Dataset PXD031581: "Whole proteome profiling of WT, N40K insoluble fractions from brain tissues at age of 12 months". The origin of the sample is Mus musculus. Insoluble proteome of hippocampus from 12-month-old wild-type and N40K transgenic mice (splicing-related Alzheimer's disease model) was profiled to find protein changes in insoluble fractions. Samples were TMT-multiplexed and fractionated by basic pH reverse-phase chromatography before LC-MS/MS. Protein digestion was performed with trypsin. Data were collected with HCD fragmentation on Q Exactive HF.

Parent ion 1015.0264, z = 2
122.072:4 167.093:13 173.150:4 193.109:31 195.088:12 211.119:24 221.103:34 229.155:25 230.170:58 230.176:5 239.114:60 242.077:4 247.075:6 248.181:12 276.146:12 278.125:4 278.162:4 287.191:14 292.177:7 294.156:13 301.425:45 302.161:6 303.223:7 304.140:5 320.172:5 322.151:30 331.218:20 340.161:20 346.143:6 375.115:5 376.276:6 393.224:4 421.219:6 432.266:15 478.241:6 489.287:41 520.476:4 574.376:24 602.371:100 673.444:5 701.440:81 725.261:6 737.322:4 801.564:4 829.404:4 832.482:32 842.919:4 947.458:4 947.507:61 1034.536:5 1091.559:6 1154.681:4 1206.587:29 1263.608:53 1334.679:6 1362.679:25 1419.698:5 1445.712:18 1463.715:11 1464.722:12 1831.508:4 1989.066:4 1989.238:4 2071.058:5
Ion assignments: TH-CO internal = 211.119, TH-H2O internal = 221.103, y2 = 229.155, whole tag = 230.170, TH internal = 239.114, MD internal = 247.075, a1 = 303.223, THT-H2O internal = 322.151, b1 = 331.218, THT internal = 340.161, VMD internal = 346.143, DSGD internal = 375.115, b2 = 432.266, b3 = 489.287, a4 = 574.376, b4 = 602.371, a5 = 673.444, b5 = 701.440, b6 = 832.482, b7 = 947.507, b8 = 1034.536, b9 = 1091.559, b10 = 1206.587, b11 = 1263.608, a12 = 1334.679, b12 = 1362.679, b13-H2O = 1445.712, b13 = 1463.715, b13 M+1 = 1464.722
Likeliest peptide: (tmt)-TTGIVMDSGDGVTHTVPI, probability 99%
Modified residues: a TMT 6/10/11-plex tag on the N-terminus; Formula: C84[13C]4H146N21[15N]O30S; Theoretical neutral mass: 2028.0400 Da; Precursor error: -0.9 ppm; Bond coverage: 14 of 17